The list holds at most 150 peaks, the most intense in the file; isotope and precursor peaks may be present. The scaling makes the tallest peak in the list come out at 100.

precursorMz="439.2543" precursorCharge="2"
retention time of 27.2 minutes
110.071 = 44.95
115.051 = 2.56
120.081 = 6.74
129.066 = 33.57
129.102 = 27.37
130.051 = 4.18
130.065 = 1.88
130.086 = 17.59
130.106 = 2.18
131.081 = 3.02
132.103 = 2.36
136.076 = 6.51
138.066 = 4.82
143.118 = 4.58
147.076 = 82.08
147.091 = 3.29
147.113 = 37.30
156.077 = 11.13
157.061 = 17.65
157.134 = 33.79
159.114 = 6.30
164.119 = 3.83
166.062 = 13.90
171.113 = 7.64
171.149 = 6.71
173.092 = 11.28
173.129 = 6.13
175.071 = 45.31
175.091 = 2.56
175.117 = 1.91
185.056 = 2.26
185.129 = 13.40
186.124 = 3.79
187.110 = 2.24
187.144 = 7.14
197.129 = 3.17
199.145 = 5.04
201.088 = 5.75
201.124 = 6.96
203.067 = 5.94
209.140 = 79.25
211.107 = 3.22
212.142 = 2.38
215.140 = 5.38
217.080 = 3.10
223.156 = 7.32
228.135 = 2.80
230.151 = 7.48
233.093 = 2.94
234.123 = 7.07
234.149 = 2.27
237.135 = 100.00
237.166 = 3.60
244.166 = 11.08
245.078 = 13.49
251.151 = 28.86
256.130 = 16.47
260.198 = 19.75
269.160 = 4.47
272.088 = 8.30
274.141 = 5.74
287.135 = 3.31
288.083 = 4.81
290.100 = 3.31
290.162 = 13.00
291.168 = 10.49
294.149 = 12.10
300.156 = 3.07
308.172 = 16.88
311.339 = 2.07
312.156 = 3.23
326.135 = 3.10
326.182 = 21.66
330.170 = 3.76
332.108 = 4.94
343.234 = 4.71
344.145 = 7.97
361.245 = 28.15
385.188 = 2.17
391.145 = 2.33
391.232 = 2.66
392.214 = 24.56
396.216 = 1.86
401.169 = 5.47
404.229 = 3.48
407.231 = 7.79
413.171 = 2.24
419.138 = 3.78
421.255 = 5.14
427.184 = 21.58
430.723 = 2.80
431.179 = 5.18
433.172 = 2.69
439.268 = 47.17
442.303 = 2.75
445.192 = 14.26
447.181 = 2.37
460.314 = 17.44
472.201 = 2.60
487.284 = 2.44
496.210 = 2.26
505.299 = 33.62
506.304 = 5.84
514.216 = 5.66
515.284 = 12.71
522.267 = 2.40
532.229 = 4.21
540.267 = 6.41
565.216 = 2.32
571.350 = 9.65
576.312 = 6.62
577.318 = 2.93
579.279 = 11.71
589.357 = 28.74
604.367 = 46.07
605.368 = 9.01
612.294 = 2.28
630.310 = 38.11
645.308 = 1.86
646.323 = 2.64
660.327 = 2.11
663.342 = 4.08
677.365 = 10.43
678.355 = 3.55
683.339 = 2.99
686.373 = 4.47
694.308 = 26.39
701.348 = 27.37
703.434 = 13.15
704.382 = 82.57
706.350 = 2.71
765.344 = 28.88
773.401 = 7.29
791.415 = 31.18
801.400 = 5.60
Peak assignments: 147.113 y(1) +K; 392.214 y(4) +TGS; 505.299 y(5) +I; 604.367 y(6) +V; 703.434 y(7) +V; 175.071 b(2) +SS; 274.141 b(3) +V; 129.102 y(1)-H2O; 130.086 y(1)-NH3; 487.284 y(5)-H2O; 157.061 b(2)-H2O; 256.130 b(3)-H2O; 147.076 a(2); 506.304 y(5) iso1; 605.368 y(6) iso1
Candidate: SSVVITGSK (0.99)
Bond coverage: 5 of 8 | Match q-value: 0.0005 | Taxon: Danio rerio

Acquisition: The sample was prepared from Danio rerio. Conditions of this sample: material: gut; genotype: wild type. Protein cleavage by trypsin. Fragmentation was carried out by HCD, with Orbitrap Exploris 480 as the instrument.